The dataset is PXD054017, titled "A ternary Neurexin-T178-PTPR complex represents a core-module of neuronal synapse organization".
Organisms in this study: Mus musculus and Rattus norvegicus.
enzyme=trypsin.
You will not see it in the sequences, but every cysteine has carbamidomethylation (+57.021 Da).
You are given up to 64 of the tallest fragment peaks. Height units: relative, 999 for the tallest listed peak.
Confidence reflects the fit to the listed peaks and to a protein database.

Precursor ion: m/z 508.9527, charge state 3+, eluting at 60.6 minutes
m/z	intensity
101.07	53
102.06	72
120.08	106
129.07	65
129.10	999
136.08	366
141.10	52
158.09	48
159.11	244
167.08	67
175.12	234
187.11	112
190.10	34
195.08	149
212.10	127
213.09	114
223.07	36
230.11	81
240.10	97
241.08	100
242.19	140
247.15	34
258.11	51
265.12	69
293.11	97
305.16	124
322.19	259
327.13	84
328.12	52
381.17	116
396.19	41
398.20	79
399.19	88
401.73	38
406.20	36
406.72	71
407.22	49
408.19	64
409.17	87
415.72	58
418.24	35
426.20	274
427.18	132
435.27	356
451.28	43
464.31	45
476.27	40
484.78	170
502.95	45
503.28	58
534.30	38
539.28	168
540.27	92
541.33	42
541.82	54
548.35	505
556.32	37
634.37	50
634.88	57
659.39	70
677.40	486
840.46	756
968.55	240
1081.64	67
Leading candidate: QESVIKYELLFR, 99%
PTMs: none; Chemical formula: C71H113N17O20; Calculated monoisotopic mass: 1523.8348 Da; Bonds covered: 9 of 11; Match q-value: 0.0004; Neutral mass: 1523.836 Da; Residues the ladder does not order: Q1-E2, S3-V4
Fragment ions: 175.12 y1; 322.19 y2; 435.27 y3; 548.35 y4; 677.40 y5; 840.46 y6; 968.55 y7; 484.78 y7++; 1081.64 y8; 541.33 y8++; 634.37 y10++; 258.11 b2; 158.09 y1-NH3; 305.16 y2-NH3; 418.24 y3-NH3; 659.39 y5-H2O; 476.27 y7-NH3++; 240.10 b2-H2O; 241.08 b2-NH3; 327.13 b3-H2O; 328.12 b3-NH3; 426.20 b4-H2O; 427.18 b4-NH3; 539.28 b5-H2O; 540.27 b5-NH3; 415.72 b7-H2O++; 101.07 a1; 230.11 a2; 502.95 prec-H2O+++; 159.11 int SV-CO; 187.11 int SV; 242.19 int IK; 265.12 int YE-CO; 293.11 int YE; 406.20 int YEL; 503.28 int ELLF; 102.06 E immonium; 120.08 F immonium; 136.08 Y immonium; 541.82 y8++ isotope; 634.88 y10++ isotope